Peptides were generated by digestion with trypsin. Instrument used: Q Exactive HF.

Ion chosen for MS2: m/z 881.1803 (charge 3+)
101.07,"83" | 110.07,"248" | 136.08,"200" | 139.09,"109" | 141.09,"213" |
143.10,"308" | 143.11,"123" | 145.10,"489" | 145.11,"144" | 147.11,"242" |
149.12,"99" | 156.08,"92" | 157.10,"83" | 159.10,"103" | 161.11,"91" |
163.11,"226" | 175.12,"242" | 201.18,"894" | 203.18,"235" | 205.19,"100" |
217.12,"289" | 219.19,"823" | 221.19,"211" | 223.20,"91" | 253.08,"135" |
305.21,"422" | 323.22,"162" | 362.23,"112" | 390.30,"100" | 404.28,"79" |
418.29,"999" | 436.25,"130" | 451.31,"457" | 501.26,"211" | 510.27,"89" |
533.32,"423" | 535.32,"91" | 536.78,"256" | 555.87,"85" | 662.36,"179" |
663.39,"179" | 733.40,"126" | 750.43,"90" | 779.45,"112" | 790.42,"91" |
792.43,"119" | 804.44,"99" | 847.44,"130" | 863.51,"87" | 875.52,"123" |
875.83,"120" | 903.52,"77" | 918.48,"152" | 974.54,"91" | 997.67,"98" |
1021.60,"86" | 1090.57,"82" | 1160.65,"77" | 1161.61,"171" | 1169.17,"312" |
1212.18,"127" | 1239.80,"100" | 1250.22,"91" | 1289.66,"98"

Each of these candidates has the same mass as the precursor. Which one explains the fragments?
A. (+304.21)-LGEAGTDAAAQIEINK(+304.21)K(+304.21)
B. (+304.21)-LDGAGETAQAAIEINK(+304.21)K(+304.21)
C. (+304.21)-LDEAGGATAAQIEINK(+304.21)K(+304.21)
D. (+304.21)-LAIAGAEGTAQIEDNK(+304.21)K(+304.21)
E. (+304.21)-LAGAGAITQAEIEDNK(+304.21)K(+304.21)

C ((+304.21)-LDEAGGATAAQIEINK(+304.21)K(+304.21)). Matching the b and y ions to the spectrum gives 8 for A, 8 for B, 14 for C, 3 for D and 3 for E.

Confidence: 0.99
Peak assignments: 451.31: y1, 997.67: y3, 555.87: y4++, 1239.80: y5, 418.29: b1, 533.32: b2, 662.36: b3, 733.40: b4, 790.42: b5, 847.44: b6, 918.48: b7, 1090.57: b9, 1161.61: b10, 1289.66: b11, 390.30: a1, 101.07: imm(Q)